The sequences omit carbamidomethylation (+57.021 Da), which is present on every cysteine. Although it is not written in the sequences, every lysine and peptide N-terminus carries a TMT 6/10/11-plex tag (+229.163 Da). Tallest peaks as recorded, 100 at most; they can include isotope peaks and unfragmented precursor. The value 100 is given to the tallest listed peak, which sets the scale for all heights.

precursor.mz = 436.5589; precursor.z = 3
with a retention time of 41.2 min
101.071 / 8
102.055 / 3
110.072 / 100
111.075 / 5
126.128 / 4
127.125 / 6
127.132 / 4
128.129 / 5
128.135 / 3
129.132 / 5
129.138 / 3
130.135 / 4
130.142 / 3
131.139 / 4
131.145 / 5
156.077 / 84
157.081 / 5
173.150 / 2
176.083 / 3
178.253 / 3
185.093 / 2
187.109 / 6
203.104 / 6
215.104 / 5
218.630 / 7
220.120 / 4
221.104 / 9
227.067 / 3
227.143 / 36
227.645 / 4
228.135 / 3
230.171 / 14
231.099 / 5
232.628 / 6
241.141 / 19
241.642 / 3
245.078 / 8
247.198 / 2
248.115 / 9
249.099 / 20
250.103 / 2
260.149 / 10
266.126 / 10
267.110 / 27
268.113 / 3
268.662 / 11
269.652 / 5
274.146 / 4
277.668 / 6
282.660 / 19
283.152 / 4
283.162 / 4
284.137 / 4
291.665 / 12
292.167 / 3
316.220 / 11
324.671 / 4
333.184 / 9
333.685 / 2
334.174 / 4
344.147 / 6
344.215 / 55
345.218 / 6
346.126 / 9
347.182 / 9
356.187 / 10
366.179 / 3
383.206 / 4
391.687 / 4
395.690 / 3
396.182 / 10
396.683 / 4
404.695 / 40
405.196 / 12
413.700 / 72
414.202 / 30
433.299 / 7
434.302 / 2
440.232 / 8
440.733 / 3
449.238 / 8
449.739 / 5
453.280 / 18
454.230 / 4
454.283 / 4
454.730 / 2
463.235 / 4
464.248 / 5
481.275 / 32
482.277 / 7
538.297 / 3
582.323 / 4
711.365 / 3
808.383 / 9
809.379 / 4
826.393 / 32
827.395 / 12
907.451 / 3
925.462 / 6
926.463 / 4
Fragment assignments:
m/z 156.077: y(1)
m/z 284.137: y(2)
m/z 383.206: y(3)
m/z 344.215: b(1)
m/z 481.275: b(2)
m/z 241.141: b(2) 2+
m/z 582.323: b(3)
m/z 291.665: b(3) 2+
m/z 711.365: b(4)
m/z 356.187: b(4) 2+
m/z 826.393: b(5)
m/z 413.700: b(5) 2+
m/z 925.462: b(6)
m/z 463.235: b(6) 2+
m/z 266.126: y(2)-H2O
m/z 267.110: y(2)-NH3
m/z 366.179: y(3)-NH3
m/z 464.248: b(2)-NH3
m/z 232.628: b(2)-NH3 2+
m/z 282.660: b(3)-H2O 2+
m/z 283.152: b(3)-NH3 2+
m/z 347.182: b(4)-H2O 2+
m/z 808.383: b(5)-H2O
m/z 404.695: b(5)-H2O 2+
m/z 907.451: b(6)-H2O
m/z 454.230: b(6)-H2O 2+
m/z 316.220: a(1)
m/z 453.280: a(2)
m/z 187.109: int. DV-CO
m/z 203.104: int. TE-CO
m/z 215.104: int. DV
m/z 227.067: int. ED-H2O
m/z 228.135: int. VQ
m/z 231.099: int. TE
m/z 245.078: int. ED
m/z 344.147: int. EDV
m/z 346.126: int. TED
m/z 101.071: imm. Q
m/z 102.055: imm. E
m/z 110.072: imm. H
m/z 230.171: tag ion
m/z 126.128: reporter ion
m/z 127.125: reporter ion
m/z 127.132: reporter ion
m/z 128.129: reporter ion
m/z 128.135: reporter ion
m/z 129.132: reporter ion
m/z 129.138: reporter ion
m/z 130.135: reporter ion
m/z 130.142: reporter ion
m/z 131.139: reporter ion
m/z 131.145: reporter ion
m/z 111.075: imm. H 13C
m/z 157.081: y(1) 13C
m/z 241.642: b(2) 2+ 13C
m/z 268.113: y(2)-NH3 13C
m/z 283.162: b(3)-H2O 2+ 13C
m/z 292.167: b(3) 2+ 13C
m/z 345.218: b(1) 13C
m/z 405.196: b(5)-H2O 2+ 13C
m/z 414.202: b(5) 2+ 13C
m/z 454.283: a(2) 13C
m/z 454.730: b(6)-H2O 2+ 13C
m/z 482.277: b(2) 13C
m/z 809.379: b(5)-H2O 13C
m/z 827.395: b(5) 13C
m/z 926.463: b(6) 13C
What it could be: {"NHTEDVVQH": "confident"}
PTMs: only the fixed ones
Formula: C52[13C]4H87N16[15N]O19
Theoretical neutral mass: 1306.6469 Da
Matched intensity: 79%
Backbone bonds with an ion: 8 of 8
From protein: Putative ComF operon protein (Dhaf_3069, B8G031)
Residues: 6-14
Organism: Desulfitobacterium hafniense

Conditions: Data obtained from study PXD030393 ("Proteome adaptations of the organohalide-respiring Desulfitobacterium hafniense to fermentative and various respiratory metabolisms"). The sample was taken from Desulfitobacterium hafniense DCB-2. Conditions of this sample: strain: DCB-2; material: cells; extract: OFF-Gel peptide fraction; fraction: 05. Protease for the digest: trypsin. Acquired on Orbitrap Fusion Lumos with HCD.